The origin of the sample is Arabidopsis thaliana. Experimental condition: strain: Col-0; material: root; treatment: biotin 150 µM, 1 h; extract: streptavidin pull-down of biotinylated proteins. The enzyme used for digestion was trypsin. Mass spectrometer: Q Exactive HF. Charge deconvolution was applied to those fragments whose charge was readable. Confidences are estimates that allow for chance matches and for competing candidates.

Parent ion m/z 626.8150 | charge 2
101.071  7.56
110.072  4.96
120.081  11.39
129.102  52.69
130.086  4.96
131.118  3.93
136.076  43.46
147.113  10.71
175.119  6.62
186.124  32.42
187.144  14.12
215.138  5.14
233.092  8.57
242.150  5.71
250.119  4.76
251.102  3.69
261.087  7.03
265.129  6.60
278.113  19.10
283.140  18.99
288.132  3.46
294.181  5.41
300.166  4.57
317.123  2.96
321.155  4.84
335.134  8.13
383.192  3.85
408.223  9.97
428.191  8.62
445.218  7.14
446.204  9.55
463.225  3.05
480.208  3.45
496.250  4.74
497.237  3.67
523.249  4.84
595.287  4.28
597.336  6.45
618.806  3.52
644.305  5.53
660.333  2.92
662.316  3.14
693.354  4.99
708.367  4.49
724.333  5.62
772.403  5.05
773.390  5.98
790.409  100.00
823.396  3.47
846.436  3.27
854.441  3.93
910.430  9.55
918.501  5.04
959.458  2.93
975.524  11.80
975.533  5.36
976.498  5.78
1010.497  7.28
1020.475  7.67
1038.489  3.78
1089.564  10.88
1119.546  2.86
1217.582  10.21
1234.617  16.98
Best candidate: YNGKPGLDNFK
Reliability: 90%
Modified residues: none
Formula: C57H85N15O17
Monoisotopic mass: 1251.6248 Da
Share of listed intensity explained: 64%
Bonds covered: 9 of 10
Observed mass: 1251.615 Da
Order taken from the database: G6-L7
Ions assigned:
101.071  7.56 unassigned
110.072  4.96 unassigned
120.081  11.39 immonium F
129.102  52.69 y1-H2O
130.086  4.96 y1-NH3
131.118  3.93 unassigned
136.076  43.46 immonium Y
147.113  10.71 y1
175.119  6.62 unassigned
186.124  32.42 internal GK
187.144  14.12 unassigned
215.138  5.14 unassigned
233.092  8.57 unassigned
242.150  5.71 unassigned
250.119  4.76 a2
251.102  3.69 unassigned
261.087  7.03 b2-NH3
265.129  6.60 unassigned
278.113  19.10 b2
283.140  18.99 unassigned
288.132  3.46 unassigned
294.181  5.41 y2
300.166  4.57 internal NGK
317.123  2.96 b3-H2O
321.155  4.84 unassigned
335.134  8.13 b3
383.192  3.85 internal PGLD
408.223  9.97 y3
428.191  8.62 unassigned
445.218  7.14 b4-H2O
446.204  9.55 b4-NH3
463.225  3.05 b4
480.208  3.45 unassigned
496.250  4.74 unassigned
497.237  3.67 internal PGLDN
523.249  4.84 y4
595.287  4.28 unassigned
597.336  6.45 unassigned
618.806  3.52 unassigned
644.305  5.53 internal PGLDNF
660.333  2.92 unassigned
662.316  3.14 unassigned
693.354  4.99 y6
708.367  4.49 unassigned
724.333  5.62 unassigned
772.403  5.05 y7-H2O
773.390  5.98 y7-NH3
790.409  100.00 y7
823.396  3.47 unassigned
846.436  3.27 unassigned
854.441  3.93 unassigned
910.430  9.55 unassigned
918.501  5.04 y8
959.458  2.93 b9
975.524  11.80 y9
975.533  5.36 unassigned
976.498  5.78 unassigned
1010.497  7.28 unassigned
1020.475  7.67 unassigned
1038.489  3.78 unassigned
1089.564  10.88 y10
1119.546  2.86 unassigned
1217.582  10.21 unassigned
1234.617  16.98 unassigned